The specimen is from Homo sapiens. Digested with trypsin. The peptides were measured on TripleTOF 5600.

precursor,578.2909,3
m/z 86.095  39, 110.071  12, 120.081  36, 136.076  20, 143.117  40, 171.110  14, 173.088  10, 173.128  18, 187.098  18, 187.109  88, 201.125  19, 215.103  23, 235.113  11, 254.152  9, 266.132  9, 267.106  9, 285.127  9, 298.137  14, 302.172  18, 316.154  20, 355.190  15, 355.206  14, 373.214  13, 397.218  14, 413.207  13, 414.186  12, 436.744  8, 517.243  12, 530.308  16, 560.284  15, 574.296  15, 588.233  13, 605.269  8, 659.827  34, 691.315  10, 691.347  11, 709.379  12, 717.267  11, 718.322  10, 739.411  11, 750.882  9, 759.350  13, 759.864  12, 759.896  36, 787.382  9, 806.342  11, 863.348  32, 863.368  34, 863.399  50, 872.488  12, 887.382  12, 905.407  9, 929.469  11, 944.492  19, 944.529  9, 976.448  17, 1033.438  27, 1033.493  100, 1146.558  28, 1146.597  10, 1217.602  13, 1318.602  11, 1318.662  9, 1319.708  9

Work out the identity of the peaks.
y3 +HEK = 413.21; y4 +F = 560.28; y5 +M = 691.32; y6 +D = 806.34; y7 +G = 863.37; y8 +I = 976.45; y9 +G = 1033.49; y9++ = 517.24; y10 +I = 1146.56; y11 +A = 1217.60; y12 +T = 1318.66; y12++ = 659.83; y14++ +TV = 759.90; b2 +DV = 215.10; b3 +T = 316.15; y14-H2O++ = 750.88; b3-H2O = 298.14; b8-H2O = 739.41; a2 = 187.11; VT-CO internal = 173.13; VT internal = 201.13; TVT internal = 302.17; imm. L/I = 86.10; imm. H = 110.07; imm. F = 120.08

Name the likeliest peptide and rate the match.
DVTVTAIGIGDMFHEK
Reliability: 99%